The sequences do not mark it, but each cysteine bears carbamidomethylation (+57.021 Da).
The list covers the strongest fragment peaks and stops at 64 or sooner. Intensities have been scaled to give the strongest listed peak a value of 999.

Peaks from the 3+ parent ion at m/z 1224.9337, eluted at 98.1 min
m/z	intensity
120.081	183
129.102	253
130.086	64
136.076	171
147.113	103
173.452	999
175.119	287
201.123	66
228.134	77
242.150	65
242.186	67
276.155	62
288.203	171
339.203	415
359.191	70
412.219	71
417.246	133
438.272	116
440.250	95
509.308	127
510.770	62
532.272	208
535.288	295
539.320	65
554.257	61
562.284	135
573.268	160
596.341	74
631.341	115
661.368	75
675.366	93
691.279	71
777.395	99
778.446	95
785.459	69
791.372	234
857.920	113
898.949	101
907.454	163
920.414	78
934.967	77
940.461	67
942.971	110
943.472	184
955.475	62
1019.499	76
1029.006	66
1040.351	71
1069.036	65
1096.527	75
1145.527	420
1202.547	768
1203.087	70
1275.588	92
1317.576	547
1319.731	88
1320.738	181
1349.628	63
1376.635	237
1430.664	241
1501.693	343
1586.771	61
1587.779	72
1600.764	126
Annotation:
- y1, 175.12
- y2, 288.20
- y3, 417.25
- y4, 532.27
- y5, 631.34
- y6, 791.37
- y7, 920.41
- y9, 1145.53
- y9++, 573.27
- y10, 1202.55
- y11, 1317.58
- y12, 1430.66
- y13, 1501.69
- y14, 1600.76
- b2, 242.19
- b6, 777.40
- b7, 940.46
- b10, 1275.59
- b11, 1376.64
- b13, 1586.77
- b14++, 857.92
- b15++, 907.45
- b16++, 942.97
- internal-TV, 201.12
- internal-QV, 228.13
- internal-IQ, 242.15
- internal-PIQ, 339.20
- internal-VAST, 359.19
- internal-PIQV, 438.27
- internal-TPIQ, 440.25
- internal-PIQVA, 509.31
- internal-PIQVAS, 596.34
- Imm-F, 120.08
- Imm-Y, 136.08
- b16++ M+1, 943.47
- b13 M+1, 1587.78
Interpretation: IKSWFDYGMFTPIQVASTVALDGPQECVDEIR (high)
PTMs: only the fixed ones | Chemical formula: C165H250N40O51S2 | Calculated mass: 3671.7640 Da | Mass error: +4.2 ppm | Intensity explained: 65% | Backbone bonds with an ion: 22 of 31 | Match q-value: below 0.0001 | From protein: Aspartate aminotransferase (SMUL_0229, A0AA86AIW2) | Measured neutral mass: 3671.779 Da | Order not fixed by the main ion series: I1-K2, S3-D6, G8-F10, P12-I13, S17-T18, P24-Q25

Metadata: Species in the dataset: Sulfurospirillum multivorans and Sulfurospirillum cavolei NBRC 109482. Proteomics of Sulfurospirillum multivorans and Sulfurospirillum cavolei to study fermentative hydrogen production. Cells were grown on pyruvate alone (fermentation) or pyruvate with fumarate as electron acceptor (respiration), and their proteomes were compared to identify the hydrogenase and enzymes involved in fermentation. Enzyme used for proteolysis: trypsin. Acquisition details: instrument Orbitrap Fusion, fragmentation HCD.